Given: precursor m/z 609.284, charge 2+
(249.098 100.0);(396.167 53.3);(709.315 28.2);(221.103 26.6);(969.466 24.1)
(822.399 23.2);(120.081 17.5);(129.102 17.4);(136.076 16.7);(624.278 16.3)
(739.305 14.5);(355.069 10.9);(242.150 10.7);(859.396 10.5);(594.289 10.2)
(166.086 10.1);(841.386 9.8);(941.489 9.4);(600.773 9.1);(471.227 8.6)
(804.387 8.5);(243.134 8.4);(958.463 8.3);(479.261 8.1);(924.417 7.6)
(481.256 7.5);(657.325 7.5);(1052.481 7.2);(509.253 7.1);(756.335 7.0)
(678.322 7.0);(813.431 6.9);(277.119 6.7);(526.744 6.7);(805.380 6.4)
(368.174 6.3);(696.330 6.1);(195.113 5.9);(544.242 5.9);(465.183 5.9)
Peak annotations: 166.086 -> y1 +F | 479.261 -> y4 +KGQ | 594.289 -> y5 +D | 709.315 -> y6 +D | 822.399 -> y7 +L | 969.466 -> y8 +F | 249.098 -> b2 +[Gln->pyro-Glu]-QH | 396.167 -> b3 +F | 509.253 -> b4 +L | 624.278 -> b5 +D | 739.305 -> b6 +D | 924.417 -> b8 +KG | 1052.481 -> b9 +Q | 526.744 -> b9^2 | 277.119 -> y2-NH3 | 804.387 -> y7-H2O | 805.380 -> y7-NH3 | 221.103 -> a2 | 368.174 -> a3 | 481.256 -> a4 | 600.773 -> p-NH3^2 | 120.081 -> imm(F)
Match: [Gln->pyro-Glu]-QHFLDDKGQF - confident
Mods: cyclisation to pyroglutamate on the N-terminus
Intensity explained: 71%

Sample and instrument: Sample origin: Homo sapiens. The study maps HLA class I peptides presented by primary hepatocytes isolated from liver tissue of patients with HBV infection and/or hepatocellular carcinoma, to find HBV-derived and tumour-associated antigen peptides for immunotherapy. Hepatocytes from tumour-free and tumour tissues were isolated without perfusion, HLA-I complexes were immunoprecipitated, and the eluted peptides were identified by LC-MS/MS. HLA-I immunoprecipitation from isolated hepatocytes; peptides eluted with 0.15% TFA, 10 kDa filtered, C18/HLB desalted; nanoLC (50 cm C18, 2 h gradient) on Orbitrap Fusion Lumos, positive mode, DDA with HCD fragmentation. Recorded for this sample: extract: HLA-I bound peptides (immunoprecipitation). The peptides were not produced by a protease digestion step. The peptide ions were fragmented by HCD; the mass spectrometer was Orbitrap Fusion Lumos.